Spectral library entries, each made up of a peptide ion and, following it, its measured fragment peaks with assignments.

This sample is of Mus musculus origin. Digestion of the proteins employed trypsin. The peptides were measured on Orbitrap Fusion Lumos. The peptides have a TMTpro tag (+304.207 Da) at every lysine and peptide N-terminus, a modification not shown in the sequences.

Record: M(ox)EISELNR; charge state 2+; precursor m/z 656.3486
112.087/2 "Imm-R-NH3",
157.072/1,
158.092/3 "y1-NH3",
175.119/18 "y1",
199.072/1,
217.082/2,
228.135/1,
230.170/5,
233.180/3,
238.082/1,
255.109/3,
272.136/8 "y2-NH3",
276.217/4,
289.162/3 "y2",
305.215/3 "whole tag",
312.156/2 "internal-EIS-H2O",
330.167/2 "internal-EIS",
336.202/1,
368.193/2,
385.220/3 "y3-NH3",
388.252/3,
402.247/14 "y3",
452.251/2 "b1",
456.257/1,
463.285/5,
489.300/1,
504.348/4,
517.295/7 "b2-CH4SO",
531.289/4 "y4",
543.289/2,
581.293/2 "b2",
586.296/2,
601.295/2 "y5-NH3",
602.385/1,
618.322/4 "y5",
626.290/2,
630.379/5 "b3-CH4SO",
666.383/2 "a3",
673.327/2,
686.347/4,
694.377/3 "b3",
699.401/3,
714.380/1 "y6-NH3",
717.411/4 "b4-CH4SO",
731.406/10 "y6",
763.399/1 "b4-H2O",
781.409/2 "b4",
785.415/2,
818.459/2,
828.443/2,
842.438/3 "y7-H2O",
846.454/9 "b5-CH4SO",
860.447/7 "y7",
886.428/2,
910.453/3 "b5",
915.455/2,
943.485/2,
959.539/2 "b6-CH4SO",
1000.515/2,
1004.531/2,
1015.518/2,
1018.529/4,
1069.533/6,
1086.557/23,
1090.567/27,
1105.592/1,
1115.552/2,
1119.610/3,
1150.556/2,
1154.566/2,
1161.656/22,
1191.632/2,
1220.670/1,
1229.682/3,
1247.692/100,
1296.667/4
Posterior probability: 99%

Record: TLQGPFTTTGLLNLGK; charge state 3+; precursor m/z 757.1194
110.071/11,
118.730/3,
119.493/3,
120.081/7 "Imm-F",
121.055/3,
136.076/5,
136.436/3,
143.117/4 "internal-GL-CO",
160.569/4,
169.134/7,
171.113/5 "internal-GL",
175.119/10,
179.169/4,
183.113/5,
183.149/6,
185.092/9,
196.788/4,
198.087/4,
200.139/5 "internal-LN-CO",
213.087/4,
217.134/10,
228.134/14 "internal-LN",
230.170/23,
232.177/7,
250.119/5,
255.758/4,
305.215/23 "whole tag",
305.991/5,
319.194/13,
323.226/7,
324.267/5,
325.150/5,
328.166/7,
331.194/21,
333.174/7,
334.242/7,
335.288/4,
353.218/10,
360.195/6,
376.253/6,
385.187/7,
388.288/17,
390.305/5,
392.244/5,
395.156/10,
401.243/6,
404.283/5,
406.263/15 "b1",
418.298/10,
451.321/67 "y1",
460.778/7,
474.778/6,
504.307/5,
508.342/100 "y2",
516.298/5,
519.346/14 "b2",
534.322/21,
550.389/11,
558.219/11,
580.362/16,
599.331/11,
616.401/5,
617.347/6,
621.426/31 "y3",
633.354/16,
643.813/6,
647.406/43 "b3",
704.427/48 "b4",
718.444/8 "y4-NH3",
729.391/5,
735.469/41 "y4",
739.445/11,
807.490/6,
831.528/7 "y5-NH3",
847.346/7,
847.445/8,
848.552/13 "y5",
910.406/10,
920.552/8 "a6",
948.547/27 "b6",
1018.650/6 "y7",
1049.598/33 "b7",
1132.636/13 "b8-H2O",
1152.691/12,
1155.682/7,
1215.674/10,
1272.690/12,
1290.708/9 "b10-H2O",
1309.717/10,
1353.692/7,
1417.000/6,
1850.726/6
Posterior probability: 99%

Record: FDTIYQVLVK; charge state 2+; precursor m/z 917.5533
110.071/10,
115.639/3,
117.431/3,
117.874/3,
119.083/3,
120.080/6 "Imm-F",
136.075/17 "Imm-Y",
141.102/4,
143.474/3,
162.084/4,
163.771/3,
166.860/4,
169.097/4,
169.854/4,
175.119/9,
178.305/9,
179.169/5,
179.988/4,
183.055/10,
195.113/4,
225.640/4,
227.102/9,
230.170/42,
232.139/4,
232.177/8,
238.116/4,
244.723/4,
266.150/23,
273.087/5,
282.315/4,
290.114/5,
292.129/7,
294.439/4,
305.214/38 "whole tag",
316.131/9,
320.274/4,
321.208/7,
322.242/9,
328.187/4,
335.171/17,
388.288/13,
390.303/7,
404.283/6,
405.213/4 "internal-IYQ",
418.299/14,
424.287/13 "a1",
425.236/7,
450.316/6,
451.284/7,
451.320/81 "y1",
452.283/35 "b1",
504.288/15,
524.939/5,
548.373/100,
553.330/9,
564.401/6,
567.310/41 "b2",
580.256/5,
638.291/7,
663.472/25 "y3",
664.359/5,
668.357/32 "b3",
695.440/27,
700.398/10,
704.461/5,
709.296/13,
753.447/11 "a4",
757.419/16,
762.543/10 "y4",
763.430/9 "b4-H2O",
768.362/5,
780.335/16,
781.442/46 "b4",
790.480/7,
806.475/5,
842.507/14,
849.517/7,
866.382/7,
870.499/6,
877.527/7,
890.596/8 "y5",
894.376/74,
908.531/6,
944.505/20 "b5",
961.530/8,
985.530/38,
1053.663/12 "y6",
1072.563/45 "b6",
1134.622/15,
1171.630/28 "b7",
1187.605/20,
1258.672/6,
1284.714/21 "b8",
1286.674/14,
1383.780/10 "b9",
1394.748/5,
1536.317/5,
1672.922/12,
1676.931/11,
1679.968/13
Posterior probability: 99%

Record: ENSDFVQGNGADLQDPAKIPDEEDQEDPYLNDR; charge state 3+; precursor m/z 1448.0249
145.860/1,
175.118/13 "y1",
176.697/2,
178.301/2,
184.529/1,
212.768/1,
223.320/1,
230.169/5,
233.128/2 "internal-PY-CO",
233.180/2,
244.092/2 "internal-QD",
261.122/2 "internal-PY",
305.214/6 "whole tag",
357.178/2 "internal-DLQ",
370.229/1,
374.413/2,
379.654/2,
388.287/7,
404.188/3 "y3",
406.260/3 "a1",
434.256/10 "b1",
443.205/1,
448.863/2,
483.549/2,
517.274/4 "y4",
548.297/4 "b2",
568.900/2,
573.404/2,
601.398/12 "internal-PAK",
603.277/2 "internal-PYLND",
607.334/2 "a3",
635.332/3 "b3",
639.204/2,
674.530/2,
686.488/3,
714.482/9 "internal-PAKI",
741.773/2,
750.357/22 "b4",
759.376/3 "y6-H2O",
777.388/100 "y6",
777.472/3,
829.513/2,
869.432/4 "a5",
892.415/4 "y7",
897.427/16 "b5",
926.563/4 "internal-PAKIPD",
958.326/3,
968.499/3 "a6",
996.492/17 "b6",
1070.655/2,
1096.554/2 "a7",
1124.553/11 "b7",
1132.487/3 "y9-NH3",
1149.513/10 "y9",
1181.572/3 "b8",
1216.596/2,
1224.593/10 "y18++",
1248.135/4 "b18++",
1264.549/2 "y10",
1282.606/2,
1295.621/4 "b9",
1296.163/3 "b19-NH3++",
1299.672/2,
1350.760/2,
1353.627/2,
1393.579/3 "y11",
1442.684/2,
1484.800/2,
1521.679/3 "b12-NH3",
1522.637/6 "y12",
1538.698/5 "b12",
1671.791/5,
1734.708/17 "y14",
1847.794/4 "y15",
1848.764/2,
1866.547/2,
1877.830/3 "b15-NH3",
1894.865/7 "b15",
2449.185/23,
2467.272/2,
2496.268/9,
2609.348/3
Posterior probability: 99%